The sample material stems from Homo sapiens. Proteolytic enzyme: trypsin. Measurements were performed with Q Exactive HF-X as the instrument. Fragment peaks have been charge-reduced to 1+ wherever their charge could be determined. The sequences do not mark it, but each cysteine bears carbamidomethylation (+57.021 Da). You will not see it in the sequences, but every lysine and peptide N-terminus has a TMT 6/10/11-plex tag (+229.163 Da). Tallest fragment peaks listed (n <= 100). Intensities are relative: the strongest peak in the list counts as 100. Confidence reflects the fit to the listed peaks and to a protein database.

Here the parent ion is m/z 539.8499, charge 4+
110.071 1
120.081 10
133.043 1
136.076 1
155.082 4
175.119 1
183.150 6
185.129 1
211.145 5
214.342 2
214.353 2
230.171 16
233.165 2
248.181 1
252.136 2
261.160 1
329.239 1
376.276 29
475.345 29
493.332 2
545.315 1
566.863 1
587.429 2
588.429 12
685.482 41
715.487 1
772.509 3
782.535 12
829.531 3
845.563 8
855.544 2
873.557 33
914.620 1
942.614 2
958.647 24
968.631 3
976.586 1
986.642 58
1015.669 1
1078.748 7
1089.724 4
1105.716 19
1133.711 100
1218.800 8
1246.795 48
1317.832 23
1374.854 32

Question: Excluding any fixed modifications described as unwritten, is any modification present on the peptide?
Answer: No, none to report.

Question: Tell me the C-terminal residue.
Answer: Lysine, i.e. K.

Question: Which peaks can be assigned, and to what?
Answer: 376.276 [y1]; 475.345 [y2]; 588.429 [y3]; 685.482 [y4]; 782.535 [y5]; 587.429 [b1]; 715.487 [b2]; 772.509 [b3]; 873.557 [b4]; 986.642 [b5]; 1133.711 [b6]; 1246.795 [b7]; 1317.832 [b8]; 1374.854 [b9]; 855.544 [b4-H2O]; 968.631 [b5-H2O]; 845.563 [a4]; 958.647 [a5]; 1105.716 [a6]; 1218.800 [a7]; 155.082 [int. GP]; 183.150 [int. PL-CO]; 185.129 [int. LA]; 211.145 [int. PL]; 233.165 [int. IF-CO]; 252.136 [int. GPP]; 261.160 [int. IF]; 120.081 [imm F]; 230.171 [cleaved tag]

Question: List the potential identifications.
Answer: KQGTIFLAGPPLVK
Match confidence: 99%
Other contenders: none in contention

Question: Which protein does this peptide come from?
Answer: Methylcrotonoyl-CoA carboxylase beta chain, mitochondrial (MCCC2, Q9HCC0), residues 235 to 248.

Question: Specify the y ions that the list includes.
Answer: y1, y2, y3, y4 and y5.

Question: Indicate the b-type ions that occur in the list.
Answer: b1, b2, b3, b4, b5, b6, b7, b8 and b9.

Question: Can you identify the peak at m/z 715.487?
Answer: The peak at m/z 715.487 is assigned to b2, which represents the first 2 residues (KQ), charge 1+.